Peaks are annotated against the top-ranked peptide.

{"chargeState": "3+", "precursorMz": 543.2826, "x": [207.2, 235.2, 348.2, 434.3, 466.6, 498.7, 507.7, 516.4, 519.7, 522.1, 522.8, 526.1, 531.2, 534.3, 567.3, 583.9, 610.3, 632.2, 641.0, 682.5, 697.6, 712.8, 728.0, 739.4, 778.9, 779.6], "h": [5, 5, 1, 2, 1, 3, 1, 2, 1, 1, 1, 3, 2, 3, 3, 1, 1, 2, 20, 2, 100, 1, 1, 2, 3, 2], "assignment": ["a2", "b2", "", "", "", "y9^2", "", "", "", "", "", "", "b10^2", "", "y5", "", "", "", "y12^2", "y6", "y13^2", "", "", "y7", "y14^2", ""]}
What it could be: {"AYLNAVEKGDYASVK": 0.99}
Mods: none | Molecular formula: C73H114N18O24 | Calculated monoisotopic mass: 1626.8253 Da | Precursor error: +0.4 ppm | Intensity explained: 85% | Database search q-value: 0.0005 | Precursor neutral mass: 1626.826 Da

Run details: Species in the dataset: Mus musculus and Rattus norvegicus. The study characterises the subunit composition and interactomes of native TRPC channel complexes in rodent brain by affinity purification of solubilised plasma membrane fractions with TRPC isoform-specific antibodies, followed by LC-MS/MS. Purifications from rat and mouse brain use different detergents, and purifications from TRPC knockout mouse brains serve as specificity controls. The sample: material: brain plasma membrane-enriched fraction; genotype: wild type; extract: solubilised in ComplexioLyte CL-47. Proteins were proteolysed with trypsin. Fragment m/z values are accurate only to about 0.5.